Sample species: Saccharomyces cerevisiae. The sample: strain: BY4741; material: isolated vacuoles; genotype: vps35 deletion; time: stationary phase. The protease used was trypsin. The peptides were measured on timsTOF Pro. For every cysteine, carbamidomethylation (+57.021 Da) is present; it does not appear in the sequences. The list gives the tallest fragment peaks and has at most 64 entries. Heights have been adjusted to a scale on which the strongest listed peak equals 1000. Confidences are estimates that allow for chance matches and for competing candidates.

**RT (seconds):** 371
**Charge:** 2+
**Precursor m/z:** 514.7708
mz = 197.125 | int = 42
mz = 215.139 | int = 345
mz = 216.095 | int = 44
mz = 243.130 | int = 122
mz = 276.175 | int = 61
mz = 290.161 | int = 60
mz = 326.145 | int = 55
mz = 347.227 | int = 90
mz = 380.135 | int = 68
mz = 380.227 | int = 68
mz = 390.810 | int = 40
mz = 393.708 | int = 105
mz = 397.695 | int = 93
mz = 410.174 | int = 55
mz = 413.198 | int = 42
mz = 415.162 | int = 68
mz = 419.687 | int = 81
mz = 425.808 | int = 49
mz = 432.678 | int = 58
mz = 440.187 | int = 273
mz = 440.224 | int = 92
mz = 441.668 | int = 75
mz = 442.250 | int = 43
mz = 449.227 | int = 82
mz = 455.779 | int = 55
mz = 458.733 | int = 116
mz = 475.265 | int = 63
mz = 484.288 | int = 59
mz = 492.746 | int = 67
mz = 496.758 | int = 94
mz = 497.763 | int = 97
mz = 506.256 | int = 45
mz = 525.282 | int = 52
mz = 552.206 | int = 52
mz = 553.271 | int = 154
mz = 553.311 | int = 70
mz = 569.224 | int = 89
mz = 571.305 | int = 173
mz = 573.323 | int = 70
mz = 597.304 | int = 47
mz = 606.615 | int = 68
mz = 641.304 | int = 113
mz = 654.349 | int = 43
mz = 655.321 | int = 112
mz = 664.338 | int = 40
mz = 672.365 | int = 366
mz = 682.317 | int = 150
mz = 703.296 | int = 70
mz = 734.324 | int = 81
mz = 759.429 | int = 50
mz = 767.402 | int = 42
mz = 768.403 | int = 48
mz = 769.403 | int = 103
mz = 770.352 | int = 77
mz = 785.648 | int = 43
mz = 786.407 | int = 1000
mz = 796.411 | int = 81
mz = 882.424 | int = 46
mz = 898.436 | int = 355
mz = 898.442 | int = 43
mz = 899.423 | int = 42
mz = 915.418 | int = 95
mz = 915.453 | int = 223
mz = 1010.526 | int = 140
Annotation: 347.227 [y3], 484.288 [y4], 672.365 [y6], 786.407 [y7], 393.708 [y7(2+)], 915.453 [y8], 243.130 [b2], 682.317 [b6], 882.424 [b8], 553.311 [y5-H2O], 654.349 [y6-H2O], 768.403 [y7-H2O], 898.436 [y8-NH3], 449.227 [y8-H2O(2+)], 215.139 [a2], 506.256 [precursor-NH3(2+)], 216.095 [internal NT], 326.145 [internal TSH], 440.187 [internal NTSH]
Best candidate: LENTSHISK - confident
Mods: none
Theoretical neutral mass: 1027.5298 Da
Error: -2.7 ppm
Share of listed intensity explained: 51%
Backbone bonds with an ion: 6 of 8
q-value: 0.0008
Protein: rDNA transcriptional regulator POL5 (POL5, P39985)
Location: 304-312
Stretches of unproven order: T4-S5, I7-S8